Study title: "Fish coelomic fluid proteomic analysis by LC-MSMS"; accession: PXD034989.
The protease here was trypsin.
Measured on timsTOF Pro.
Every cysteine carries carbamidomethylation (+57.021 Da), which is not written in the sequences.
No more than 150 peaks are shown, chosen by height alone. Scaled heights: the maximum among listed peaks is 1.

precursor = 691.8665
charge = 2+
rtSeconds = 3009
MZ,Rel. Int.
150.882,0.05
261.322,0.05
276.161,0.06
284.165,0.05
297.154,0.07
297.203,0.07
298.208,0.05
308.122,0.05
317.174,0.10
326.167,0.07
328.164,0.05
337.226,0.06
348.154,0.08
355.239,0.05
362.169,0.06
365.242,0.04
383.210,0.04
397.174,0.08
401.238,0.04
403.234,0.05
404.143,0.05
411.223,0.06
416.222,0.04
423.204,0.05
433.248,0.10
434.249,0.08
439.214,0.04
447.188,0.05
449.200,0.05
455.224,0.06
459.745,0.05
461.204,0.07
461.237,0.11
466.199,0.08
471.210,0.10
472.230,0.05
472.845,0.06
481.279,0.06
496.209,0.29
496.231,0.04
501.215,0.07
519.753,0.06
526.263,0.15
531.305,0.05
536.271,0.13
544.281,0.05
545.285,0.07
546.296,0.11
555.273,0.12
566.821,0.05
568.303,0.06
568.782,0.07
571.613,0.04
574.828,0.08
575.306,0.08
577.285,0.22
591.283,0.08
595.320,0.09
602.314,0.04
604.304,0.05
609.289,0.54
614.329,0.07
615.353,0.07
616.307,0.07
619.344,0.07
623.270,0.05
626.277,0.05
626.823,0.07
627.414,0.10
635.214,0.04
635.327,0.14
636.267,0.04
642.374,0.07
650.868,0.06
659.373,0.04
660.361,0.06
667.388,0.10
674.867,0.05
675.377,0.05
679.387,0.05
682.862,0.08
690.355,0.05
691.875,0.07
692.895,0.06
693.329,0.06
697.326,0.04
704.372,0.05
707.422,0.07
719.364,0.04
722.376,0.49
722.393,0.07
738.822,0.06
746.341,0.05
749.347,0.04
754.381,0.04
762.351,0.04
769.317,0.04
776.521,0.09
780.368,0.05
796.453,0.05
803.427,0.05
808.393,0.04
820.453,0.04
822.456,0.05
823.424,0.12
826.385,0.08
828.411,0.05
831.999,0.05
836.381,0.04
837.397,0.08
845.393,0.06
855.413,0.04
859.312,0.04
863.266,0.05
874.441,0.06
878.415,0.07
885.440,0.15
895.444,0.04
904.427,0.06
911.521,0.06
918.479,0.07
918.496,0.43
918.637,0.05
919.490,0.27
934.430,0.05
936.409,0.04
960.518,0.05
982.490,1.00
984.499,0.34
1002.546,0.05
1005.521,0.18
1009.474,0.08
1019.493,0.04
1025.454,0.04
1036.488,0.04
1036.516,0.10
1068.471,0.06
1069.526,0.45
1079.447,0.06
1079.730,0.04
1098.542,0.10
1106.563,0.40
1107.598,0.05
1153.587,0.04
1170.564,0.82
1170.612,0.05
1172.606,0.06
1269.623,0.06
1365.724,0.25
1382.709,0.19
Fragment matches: {"496.209": "y4", "609.289": "y5 +I", "722.376": "y6 +I", "885.440": "y7 +Y", "982.490": "y8 +P", "1069.526": "y9 +S", "1170.564": "y10 +T", "1269.623": "y11 +V", "635.327": "y11^2+", "401.238": "b4", "1002.546": "b9", "591.283": "y5-H2O", "704.372": "y6-H2O", "918.496": "y8-CH4SO", "1005.521": "y9-CH4SO", "526.263": "y9-H2O^2+", "577.285": "y10-NH3^2+", "682.862": "p-H2O^2+", "348.154": "internal SPY", "449.200": "internal TSPY", "461.237": "internal SPYI"}
Best candidate: IVTSPYIIDM[+15.9949]SK - 50%; IVTSPYILDM[+15.9949]SK - 50%
I/L variants: identical fragment masses.
Observed mass: 1381.718 Da